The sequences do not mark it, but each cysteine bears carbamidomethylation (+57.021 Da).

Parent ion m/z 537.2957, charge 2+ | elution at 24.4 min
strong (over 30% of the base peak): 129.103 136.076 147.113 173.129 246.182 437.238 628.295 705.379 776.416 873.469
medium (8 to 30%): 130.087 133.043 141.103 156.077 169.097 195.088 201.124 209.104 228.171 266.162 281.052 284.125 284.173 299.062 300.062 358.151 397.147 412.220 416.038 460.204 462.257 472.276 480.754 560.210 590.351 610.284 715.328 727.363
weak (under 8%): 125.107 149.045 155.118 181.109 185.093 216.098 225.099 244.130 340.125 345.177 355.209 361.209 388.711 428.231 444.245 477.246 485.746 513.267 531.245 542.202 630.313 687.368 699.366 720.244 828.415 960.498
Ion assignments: 147.113 = y1, 246.182 = y2, 361.209 = y3, 462.257 = y4, 590.351 = y5, 705.379 = y6, 776.416 = y7, 388.711 = y7^2, 873.469 = y8, 437.238 = y8^2, 960.498 = y9, 480.754 = y9^2, 201.124 = b2, 828.415 = b8, 129.103 = y1-18, 130.087 = y1-17, 228.171 = y2-18, 444.245 = y4-18, 687.368 = y6-18, 428.231 = y8-18^2, 173.129 = a2, 141.103 = internal-PA-28, 169.097 = internal-PA, 185.093 = internal-SP, 244.130 = internal-DK, 284.125 = internal-PAD, 345.177 = internal-DKT, 412.220 = internal-PADK, 460.204 = internal-DKTN[+0.9840], 513.267 = internal-PADKT, 628.295 = internal-PADKTN[+0.9840]
Putative peptide: LSPADKTN[+0.9840]VK
Match confidence: 0.99
PTMs: deamidation on N8
Chemical formula: C46H80N12O17
Theoretical neutral mass: 1072.5764 Da
Precursor error: +0.4 ppm
Share of listed intensity explained: 70%
Source protein: Hemoglobin subunit alpha (HBA1, P69905)
Protein positions: 3-12
Taxon: Homo sapiens
Neutral mass: 1072.577 Da
Order not fixed by the main ion series: none

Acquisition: Taxon: Homo sapiens. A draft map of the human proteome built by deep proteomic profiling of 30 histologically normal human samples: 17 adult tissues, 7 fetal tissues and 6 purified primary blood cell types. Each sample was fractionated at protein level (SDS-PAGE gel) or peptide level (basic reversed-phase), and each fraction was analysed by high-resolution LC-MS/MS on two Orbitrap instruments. Frag. method: HCD.